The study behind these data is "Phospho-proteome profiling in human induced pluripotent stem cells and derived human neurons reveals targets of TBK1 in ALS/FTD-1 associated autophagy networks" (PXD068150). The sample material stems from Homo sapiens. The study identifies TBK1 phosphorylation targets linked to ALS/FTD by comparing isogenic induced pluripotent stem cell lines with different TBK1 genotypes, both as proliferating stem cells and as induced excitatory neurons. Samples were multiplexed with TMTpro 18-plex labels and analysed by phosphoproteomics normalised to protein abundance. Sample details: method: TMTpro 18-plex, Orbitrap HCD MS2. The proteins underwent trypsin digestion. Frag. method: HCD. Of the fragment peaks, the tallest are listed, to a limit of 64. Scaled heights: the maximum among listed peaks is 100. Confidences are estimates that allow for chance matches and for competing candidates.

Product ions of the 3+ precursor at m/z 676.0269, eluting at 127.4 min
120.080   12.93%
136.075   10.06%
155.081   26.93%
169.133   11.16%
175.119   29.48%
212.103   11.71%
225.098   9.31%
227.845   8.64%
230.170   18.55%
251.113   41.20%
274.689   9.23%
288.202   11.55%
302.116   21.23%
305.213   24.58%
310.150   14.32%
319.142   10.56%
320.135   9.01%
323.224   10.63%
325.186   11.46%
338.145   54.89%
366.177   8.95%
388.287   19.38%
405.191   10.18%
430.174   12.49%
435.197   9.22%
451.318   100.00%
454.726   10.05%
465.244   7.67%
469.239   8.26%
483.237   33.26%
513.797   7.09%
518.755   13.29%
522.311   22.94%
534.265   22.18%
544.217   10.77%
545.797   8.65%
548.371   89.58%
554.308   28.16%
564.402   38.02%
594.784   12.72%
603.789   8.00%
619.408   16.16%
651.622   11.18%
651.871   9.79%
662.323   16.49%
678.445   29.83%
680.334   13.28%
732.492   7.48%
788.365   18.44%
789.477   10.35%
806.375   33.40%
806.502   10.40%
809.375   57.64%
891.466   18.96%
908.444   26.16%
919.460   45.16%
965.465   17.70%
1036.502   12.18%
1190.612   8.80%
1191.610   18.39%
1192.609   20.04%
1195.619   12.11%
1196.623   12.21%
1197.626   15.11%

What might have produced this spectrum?
[Acetyl]-AHSPVQSGLPGM[Oxidation]QNLK[TMTpro]
Assignment confidence: 0.99

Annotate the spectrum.
251.113 (b2+) | 302.116 (int. PGM[Oxidation]) | 305.213 (cleaved tag) | 310.150 (a3+) | 320.135 (b3-H2O+) | 325.186 (int. PVQ) | 338.145 (b3+) | 366.177 (b7-H2O++) | 430.174 (int. PGM[Oxidation]Q) | 435.197 (b4+) | 451.318 (y1+) | 469.239 (int. PVQSG) | 522.311 (y7-CH4SO++) | 534.265 (b5+) | 544.217 (int. PGM[Oxidation]QN) | 545.797 (y7-NH3++) | 554.308 (y7++) | 564.402 (y2+) | 662.323 (b6+) | 678.445 (y3+) | 788.365 (b8-H2O+) | 789.477 (y4-NH3+) | 806.375 (b8+) | 806.502 (y4+) | 891.466 (a9+) | 919.460 (b9+)
Apparently also in the isolation window: [TMTpro]-C[Carbamidomethyl]TGGEVGATSALAPK[TMTpro], 3+, precursor 676.37. Ions: 548.371 (y2+) | 619.408 (y3+) | 680.334 (b4+) | 732.492 (y4+) | 809.375 (b5+) | 908.444 (b6+) | 965.465 (b7+) | 1036.502 (b8+)